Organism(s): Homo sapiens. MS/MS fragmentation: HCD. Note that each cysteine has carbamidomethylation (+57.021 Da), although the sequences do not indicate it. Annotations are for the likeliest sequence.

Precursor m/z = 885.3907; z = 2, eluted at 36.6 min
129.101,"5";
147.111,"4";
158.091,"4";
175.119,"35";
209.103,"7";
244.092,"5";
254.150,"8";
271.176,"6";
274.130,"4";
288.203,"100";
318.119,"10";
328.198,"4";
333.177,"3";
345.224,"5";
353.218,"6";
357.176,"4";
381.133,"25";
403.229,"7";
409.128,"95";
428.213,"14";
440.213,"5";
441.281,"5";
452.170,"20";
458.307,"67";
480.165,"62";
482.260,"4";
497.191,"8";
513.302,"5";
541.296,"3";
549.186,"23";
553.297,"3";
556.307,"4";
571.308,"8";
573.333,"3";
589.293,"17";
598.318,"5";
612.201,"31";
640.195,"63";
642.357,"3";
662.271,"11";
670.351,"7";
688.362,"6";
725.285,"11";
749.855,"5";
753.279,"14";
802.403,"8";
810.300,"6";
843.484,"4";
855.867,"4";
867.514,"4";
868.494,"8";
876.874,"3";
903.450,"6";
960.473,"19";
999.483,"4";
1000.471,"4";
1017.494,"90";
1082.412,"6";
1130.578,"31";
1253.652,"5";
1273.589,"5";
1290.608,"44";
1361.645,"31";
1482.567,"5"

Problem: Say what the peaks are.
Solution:
y1+ +R: 175.119
y2+ +I: 288.203
y3+ +D: 403.229
y5+ +GE: 589.293
y6+ +V: 688.362
y7+ +N: 802.403
y8+ +T: 903.450
y9+ +G: 960.473
y10+ +G: 1017.494
y11+ +I: 1130.578
y12+ +C: 1290.608
y13+ +A: 1361.645
y14++ +H: 749.855
b3+ +(-17.03)-QCH: 409.128
b4+ +A: 480.165
b5+ +C: 640.195
b6+ +I: 753.279
b7+ +G: 810.300
b10+ +GTN: 1082.412
b14+: 1482.567
y1-NH3+: 158.091
y2-NH3+: 271.176
y6-H2O+: 670.351
y10-H2O+: 999.483
y10-NH3+: 1000.471
y12-NH3+: 1273.589
a3+: 381.133
a4+: 452.170
a5+: 612.201
a6+: 725.285
parent-NH3++: 876.874
HA internal: 209.103

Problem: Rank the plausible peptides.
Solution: {"(-17.03)-QCHACIGGTNVGEDIR": "near certain"}